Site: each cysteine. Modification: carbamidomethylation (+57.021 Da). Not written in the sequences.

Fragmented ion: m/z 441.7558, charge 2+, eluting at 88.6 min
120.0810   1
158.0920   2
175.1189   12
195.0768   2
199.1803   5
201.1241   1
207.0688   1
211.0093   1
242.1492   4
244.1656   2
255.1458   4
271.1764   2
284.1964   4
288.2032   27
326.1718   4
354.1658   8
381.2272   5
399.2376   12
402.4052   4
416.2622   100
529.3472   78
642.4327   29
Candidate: [Gln->pyro-Glu]-QELLQLR
Estimated confidence: very high
Molecular formula: C39H67N11O12
Mass error: -0.0 ppm
Explained intensity: 90%
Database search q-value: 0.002
Observed mass: 881.497 Da
Annotation:
* 416.26 = y3
* 529.35 = y4
* 642.43 = y5
* 288.20 = y2
* 399.24 = y3-NH3
* 175.12 = y1
* 354.17 = b3
* 326.17 = a3
* 242.15 = int(LQ)
* 271.18 = y2-NH3
* 158.09 = y1-NH3

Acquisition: This one is from Homo sapiens. Decellularized tissue sections; ECM enriched, solubilized in 8 M urea, reduced, alkylated, Lys-C and trypsin digested; label-free nanoUPLC-MS/MS (Orbitrap), Mascot search. Recorded for this sample: clinical group: ovarian cancer metastasis; extract: ECM enrichment, urea solubilization, trypsin digest. enzyme=trypsin. Mass spectrometer used: Q Exactive.